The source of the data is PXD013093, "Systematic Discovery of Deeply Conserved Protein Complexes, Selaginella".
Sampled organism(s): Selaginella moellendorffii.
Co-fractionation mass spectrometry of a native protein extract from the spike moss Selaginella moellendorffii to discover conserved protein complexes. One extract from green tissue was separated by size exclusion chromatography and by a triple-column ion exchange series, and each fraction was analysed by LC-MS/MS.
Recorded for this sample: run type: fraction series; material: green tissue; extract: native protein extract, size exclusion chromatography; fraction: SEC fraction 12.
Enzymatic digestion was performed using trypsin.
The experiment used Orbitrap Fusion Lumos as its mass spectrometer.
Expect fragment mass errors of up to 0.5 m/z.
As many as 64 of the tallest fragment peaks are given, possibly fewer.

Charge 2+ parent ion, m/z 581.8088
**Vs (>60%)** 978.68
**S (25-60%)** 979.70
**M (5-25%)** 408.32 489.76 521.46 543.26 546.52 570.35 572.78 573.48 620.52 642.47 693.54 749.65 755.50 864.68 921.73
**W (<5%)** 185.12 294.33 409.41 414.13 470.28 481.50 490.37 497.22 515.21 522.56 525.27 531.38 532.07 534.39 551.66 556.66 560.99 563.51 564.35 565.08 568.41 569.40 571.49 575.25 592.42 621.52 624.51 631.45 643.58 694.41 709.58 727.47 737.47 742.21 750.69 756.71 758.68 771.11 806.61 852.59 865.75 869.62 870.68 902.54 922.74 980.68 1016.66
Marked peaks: 294.33: y2, 408.32: y3, 521.46: y4, 620.52: y5, 749.65: y6, 864.68: y7, 921.73: y8, 978.68: y9, 543.26: b6, 642.47: b7, 755.50: b8, 869.62: b9, 1016.66: b10, 624.51: b7-18, 737.47: b8-18, 852.59: b9-17, 572.78: parent-18^2+, 409.41: y3 isotope, 522.56: y4 isotope, 621.52: y5 isotope, 643.58: b7 isotope, 750.69: y6 isotope, 865.75: y7 isotope, 870.68: b9 isotope, 922.74: y8 isotope, 979.70: y9 isotope
Best hit: AIGGDEVINFK
Probability correct: 0.99
Modified residues: none | Molecular formula: C52H83N13O17 | Calculated monoisotopic mass: 1161.6030 Da | Precursor error: +0.1 ppm | Backbone bonds with an ion: 9 of 10 | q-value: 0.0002 | Measured neutral mass: 1161.603 Da